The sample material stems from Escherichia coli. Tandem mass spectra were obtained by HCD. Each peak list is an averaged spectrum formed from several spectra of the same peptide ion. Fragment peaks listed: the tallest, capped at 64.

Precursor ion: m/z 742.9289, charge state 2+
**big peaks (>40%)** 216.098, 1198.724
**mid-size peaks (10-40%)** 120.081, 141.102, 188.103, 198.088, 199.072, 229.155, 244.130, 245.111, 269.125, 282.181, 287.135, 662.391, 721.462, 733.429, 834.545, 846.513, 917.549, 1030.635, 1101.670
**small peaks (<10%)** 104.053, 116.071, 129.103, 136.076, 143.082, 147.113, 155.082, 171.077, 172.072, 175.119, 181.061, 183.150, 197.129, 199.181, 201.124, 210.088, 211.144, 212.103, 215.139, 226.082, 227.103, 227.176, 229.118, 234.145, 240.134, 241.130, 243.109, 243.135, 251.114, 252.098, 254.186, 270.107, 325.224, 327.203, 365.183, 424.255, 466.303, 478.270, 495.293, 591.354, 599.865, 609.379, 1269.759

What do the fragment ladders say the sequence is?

The precursor is at m/z 742.9289, its charge is 2+, and its neutral mass is 1483.843 Da.

y ions: C-terminus first, starting mass water plus a proton (19.018):
y1 147.113: +128.095 = K
y2 234.145: +87.032 = S
y3 365.183: +131.038 = M
y4 478.270: +113.087 = L/I
y5 591.354: +113.084 = L/I
y6 662.391: +71.037 = A
y7 733.429: +71.038 = A
y8 846.513: +113.084 = L/I
y9 917.549: +71.036 = A
y10 1030.635: +113.086 = L/I
y11 1101.670: +71.035 = A
y12 1198.724: +97.054 = P
y13 1269.759: +71.035 = A
From: last y ion; to: whole peptide (MH+); difference: 215.09 = a gap, perhaps N + T, or Q + S

b ions: N-terminus first, starting mass one proton (1.007):
b2 216.098: +215.091 = a gap, perhaps N + T, or Q + S
b3 287.135: +71.037 = A

Result: [215.091 Da]APALALAALLMSK, incomplete where a mass is shown. Each L may be isoleucine.

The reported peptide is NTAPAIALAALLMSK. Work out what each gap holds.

215.091 = NT (calculated 215.091)
Whole peptide: calculated 1483.843 Da, measured 1483.843.

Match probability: 99%
Peak identities:
* 216.098 = b2
* 1198.724 = y12
* 917.549 = y9
* 198.088 = b2-H2O
* 269.125 = b3-H2O
* 733.429 = y7
* 846.513 = y8
* 199.072 = b2-NH3
* 287.135 = b3
* 282.181 = PAI internal
* 1030.635 = y10
* 662.391 = y6
* 188.103 = a2
* 1101.670 = y11
* 478.270 = y4
* 365.183 = y3
* 599.865 = y12^2
* 234.145 = y2
* 466.303 = PAIAL internal
* 240.134 = APA internal
* 591.354 = y5
* 129.103 = y1-H2O
* 1269.759 = y13
* 143.082 = AA internal
* 147.113 = y1
* 270.107 = b3-NH3
* 327.203 = ALAA internal
* 227.176 = LL internal
* 199.181 = LL-CO internal
* 104.053 = Imm-M